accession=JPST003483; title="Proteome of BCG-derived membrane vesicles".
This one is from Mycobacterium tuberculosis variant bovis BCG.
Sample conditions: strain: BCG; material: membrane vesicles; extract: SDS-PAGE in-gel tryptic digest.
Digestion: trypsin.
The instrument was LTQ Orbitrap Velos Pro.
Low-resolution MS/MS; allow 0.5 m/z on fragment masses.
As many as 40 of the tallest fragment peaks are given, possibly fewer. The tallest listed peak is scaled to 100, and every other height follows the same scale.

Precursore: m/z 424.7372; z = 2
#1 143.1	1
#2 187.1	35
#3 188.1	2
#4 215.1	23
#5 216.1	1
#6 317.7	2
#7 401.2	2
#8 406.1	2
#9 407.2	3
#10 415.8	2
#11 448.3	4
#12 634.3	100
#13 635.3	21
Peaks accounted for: 187.1 [a_2]; 215.1 [b_2]; 401.2 [b_3]; 415.8 [prec-18^2+]; 448.3 [y_4]; 634.3 [y_5]; 635.3 [y_5 13C]
Top candidate: TIWGFPK
Certainty: 90%
Modifications: none
Calculated monoisotopic mass: 847.4592 Da
Precursor error: +0.7 ppm
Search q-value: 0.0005
Neutral mass: 847.460 Da
Order not shown by the fragments: T1-I2, G4-K7